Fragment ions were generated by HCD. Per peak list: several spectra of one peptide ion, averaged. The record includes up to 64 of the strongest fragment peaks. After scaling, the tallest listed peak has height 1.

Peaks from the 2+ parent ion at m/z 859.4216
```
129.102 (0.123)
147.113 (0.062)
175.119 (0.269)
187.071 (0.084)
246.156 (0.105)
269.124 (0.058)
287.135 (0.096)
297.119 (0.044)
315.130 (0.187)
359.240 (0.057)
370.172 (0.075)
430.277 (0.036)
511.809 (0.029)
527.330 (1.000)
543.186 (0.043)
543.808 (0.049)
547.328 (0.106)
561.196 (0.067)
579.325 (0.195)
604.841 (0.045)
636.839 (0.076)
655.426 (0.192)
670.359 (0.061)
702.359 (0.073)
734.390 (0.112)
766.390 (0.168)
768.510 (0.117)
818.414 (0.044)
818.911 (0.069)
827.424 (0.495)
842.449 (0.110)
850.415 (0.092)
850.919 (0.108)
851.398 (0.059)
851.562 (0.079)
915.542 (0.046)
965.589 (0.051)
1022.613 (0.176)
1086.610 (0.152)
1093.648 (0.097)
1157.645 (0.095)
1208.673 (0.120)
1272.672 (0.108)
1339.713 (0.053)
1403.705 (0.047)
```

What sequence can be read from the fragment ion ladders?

Neutral mass 1716.829 Da (precursor m/z 859.4216, 2+).

y series read C-terminus first; origin at water plus a proton (19.018):
y1 175.119: +156.101 = R
y2 246.156: +71.037 = A
y3 359.240: +113.084 = L/I
y4 430.277: +71.037 = A
y5 527.330: +97.053 = P
y6 655.426: +128.096 = K
y7 768.510: +113.084 = L/I
y8 915.542: +147.032 = M(+15.99)
y10 1086.610: +171.068 = possibly G + N
y11 1157.645: +71.035 = A
y12 1272.672: +115.027 = D
y13 1403.705: +131.033 = M
Mass difference, last y ion to MH+: 314.13 = possibly Q + W

b series, N-terminal end first, starting from the mass of a proton (1.007):
b? 187.071: +186.064 = possibly W, or A + D, or E + G
b? 315.130: +128.059 = possibly Q, or A + G
b? 561.196: +246.066 = possibly D + M

Sequence with mass gaps: [186.064 Da][128.059 Da]MDA[171.068 Da]M[+15.9949]LKPALAR. Read L as L or I.

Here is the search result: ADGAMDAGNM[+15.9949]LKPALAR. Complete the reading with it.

- AD: calculated 186.064, observed 186.064
- GA: calculated 128.059, observed 128.059
- GN: calculated 171.064, observed 171.068
The peptide's calculated mass is 1716.829 Da.

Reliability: almost certain, 99%
Identified fragments: 175.119 y_1 +R, 246.156 y_2 +A, 359.240 y_3 +L, 430.277 y_4 +A, 527.330 y_5 +P, 655.426 y_6 +K, 768.510 y_7 +L, 915.542 y_8 +M[+15.9949], 1086.610 y_10 +GN, 543.808 y_10^2, 1157.645 y_11 +A, 579.325 y_11^2, 1272.672 y_12 +D, 636.839 y_12^2, 1403.705 y_13 +M, 702.359 y_13^2, 766.390 y_15^2 +GA, 187.071 b_2 +AD, 315.130 b_4 +GA, 561.196 b_6 +MD, 965.589 y_9-CH4SO, 1022.613 y_10-CH4SO, 511.809 y_10-CH4SO^2, 1093.648 y_11-CH4SO, 547.328 y_11-CH4SO^2, 1208.673 y_12-CH4SO, 604.841 y_12-CH4SO^2, 1339.713 y_13-CH4SO, 670.359 y_13-CH4SO^2, 734.390 y_15-CH4SO^2, 297.119 b_4-H2O, 543.186 b_6-H2O, 287.135 a_4, 827.424 precursor-CH4SO^2, 850.415 precursor-H2O^2, 850.919 precursor-H2O^2 13C